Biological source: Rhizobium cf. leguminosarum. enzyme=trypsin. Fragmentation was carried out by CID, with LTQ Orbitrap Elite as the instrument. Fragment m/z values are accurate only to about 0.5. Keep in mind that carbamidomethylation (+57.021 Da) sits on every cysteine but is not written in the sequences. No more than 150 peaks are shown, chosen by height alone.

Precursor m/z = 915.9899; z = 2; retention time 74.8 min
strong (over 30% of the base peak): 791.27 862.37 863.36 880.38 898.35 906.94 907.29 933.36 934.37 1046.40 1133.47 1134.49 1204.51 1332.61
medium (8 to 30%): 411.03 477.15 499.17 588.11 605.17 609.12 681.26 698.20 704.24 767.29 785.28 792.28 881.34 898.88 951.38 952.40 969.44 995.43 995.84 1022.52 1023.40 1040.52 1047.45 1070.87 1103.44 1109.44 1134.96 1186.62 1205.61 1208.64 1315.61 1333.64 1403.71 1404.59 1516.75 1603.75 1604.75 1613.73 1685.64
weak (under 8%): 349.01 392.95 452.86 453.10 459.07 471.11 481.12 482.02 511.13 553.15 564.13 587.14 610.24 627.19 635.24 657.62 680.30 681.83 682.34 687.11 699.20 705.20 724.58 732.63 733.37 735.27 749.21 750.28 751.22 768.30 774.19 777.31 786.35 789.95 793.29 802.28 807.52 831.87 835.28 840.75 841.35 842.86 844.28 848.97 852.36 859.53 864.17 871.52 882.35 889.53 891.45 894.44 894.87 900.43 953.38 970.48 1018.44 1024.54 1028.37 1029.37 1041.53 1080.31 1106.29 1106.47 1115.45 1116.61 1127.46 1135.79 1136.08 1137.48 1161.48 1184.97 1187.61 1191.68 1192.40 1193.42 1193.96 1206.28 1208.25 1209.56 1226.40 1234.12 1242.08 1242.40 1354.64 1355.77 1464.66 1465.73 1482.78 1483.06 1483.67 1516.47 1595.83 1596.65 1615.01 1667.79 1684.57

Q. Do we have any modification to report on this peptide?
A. None.

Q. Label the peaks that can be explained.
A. 349.01 [y3]; 477.15 [y4]; 605.17 [y5]; 704.24 [y6]; 791.27 [y7]; 862.37 [y8]; 933.36 [y9]; 1046.40 [y10]; 1133.47 [y11]; 1204.51 [y12]; 1332.61 [y13]; 1403.71 [y14]; 1516.75 [y15]; 1603.75 [y16]; 499.17 [b5]; 627.19 [b6]; 698.20 [b7]; 785.28 [b8]; 898.35 [b9]; 969.44 [b10]; 1040.52 [b11]; 1127.46 [b12]; 1354.64 [b14]; 1482.78 [b15]; 1613.73 [b16]; 587.14 [y5-H2O]; 588.11 [y5-NH3]; 844.28 [y8-H2O]; 1115.45 [y11-H2O]; 1315.61 [y13-NH3]; 411.03 [b4-NH3]; 481.12 [b5-H2O]; 609.12 [b6-H2O]; 680.30 [b7-H2O]; 681.26 [b7-NH3]; 767.29 [b8-H2O]; 880.38 [b9-H2O]; 951.38 [b10-H2O]; 1022.52 [b11-H2O]; 1023.40 [b11-NH3]; 1109.44 [b12-H2O]; 1208.64 [b13-H2O]; 1464.66 [b15-H2O]; 1465.73 [b15-NH3]; 1596.65 [b16-NH3]; 1667.79 [b17-NH3]; 471.11 [a5]; 906.94 [precursor-H2O²⁺]; 699.20 [b7 M+1]; 705.20 [y6 M+1]; 786.35 [b8 M+1]; 792.28 [y7 M+1]; 863.36 [y8 M+1]; 934.37 [y9 M+1]; 970.48 [b10 M+1]; 1024.54 [b11-NH3 M+1]; 1041.53 [b11 M+1]; 1047.45 [y10 M+1]; 1134.49 [y11 M+1]; 1205.61 [y12 M+1]; 1333.64 [y13 M+1]; 1355.77 [b14 M+1]; 1404.59 [y14 M+1]; 1604.75 [y16 M+1]

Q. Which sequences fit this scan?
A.
- QVSLAQASLAASVQQMAK [0.99]

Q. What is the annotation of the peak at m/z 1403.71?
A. The ion at m/z 1403.71 is y14, corresponding to the last 14 residues (AQASLAASVQQMAK), charge 1+.